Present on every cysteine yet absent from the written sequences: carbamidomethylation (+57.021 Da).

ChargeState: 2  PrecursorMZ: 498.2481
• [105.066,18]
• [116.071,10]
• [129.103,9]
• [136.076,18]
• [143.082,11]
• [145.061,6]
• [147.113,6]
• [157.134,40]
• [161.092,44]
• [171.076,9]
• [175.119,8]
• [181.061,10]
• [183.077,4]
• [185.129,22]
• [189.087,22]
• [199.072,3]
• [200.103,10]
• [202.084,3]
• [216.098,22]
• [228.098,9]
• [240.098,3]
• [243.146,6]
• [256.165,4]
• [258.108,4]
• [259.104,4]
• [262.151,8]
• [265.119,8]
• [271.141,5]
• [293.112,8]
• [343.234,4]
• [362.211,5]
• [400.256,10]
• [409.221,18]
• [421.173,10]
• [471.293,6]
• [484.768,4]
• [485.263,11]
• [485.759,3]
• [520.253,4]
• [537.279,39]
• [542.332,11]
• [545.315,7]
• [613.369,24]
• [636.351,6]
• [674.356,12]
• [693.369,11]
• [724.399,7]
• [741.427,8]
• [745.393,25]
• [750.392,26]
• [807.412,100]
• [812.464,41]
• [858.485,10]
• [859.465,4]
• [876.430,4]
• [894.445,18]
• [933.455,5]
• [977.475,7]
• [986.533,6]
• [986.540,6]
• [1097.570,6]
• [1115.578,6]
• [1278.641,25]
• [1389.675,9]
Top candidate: TSGGGVQFSR (0.99)
Mods: none
Elemental formula: C41H66N14O15
Monoisotopic mass: 994.4832 Da
Cleavages seen: 9 of 9
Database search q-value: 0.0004
Protein match: Ribosomal eL28/Mak16 domain-containing protein (SMACR_07107, A0A8S8ZJB6)
Protein positions: 26-35
Organism: Sordaria macrospora
Ions assigned: y8 at 807.412 | a2 at 161.092 | y4 at 537.279 | y7 at 750.392 | b2 at 189.087 | y9 at 894.445 | y3 at 409.221 | y6 at 693.369 | b3-H2O at 228.098 | b2-H2O at 171.076 | y2 at 262.151 | y1 at 175.119 | y5 at 636.351 | int(GGGV) at 271.141 | y9-H2O at 876.430 | int(SGGG) at 259.104 | y4-NH3 at 520.253 | int(SGG) at 202.084

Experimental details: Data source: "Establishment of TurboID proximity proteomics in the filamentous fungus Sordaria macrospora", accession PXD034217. The sample was taken from Sordaria macrospora. Experimental condition: material: mycelium; medium: Sordaria Westergaard's medium with 50 nM biotin and 40 mg/L arginine; time: 4 days growth; treatment: biotin boost 10 µM, 30 min; extract: biotin affinity purification (Strep-Tactin). Proteolysis was carried out with trypsin. Acquired on Q Exactive HF. The peak lists were processed by MaxQuant, which moves fragments of known charge to their 1+ m/z.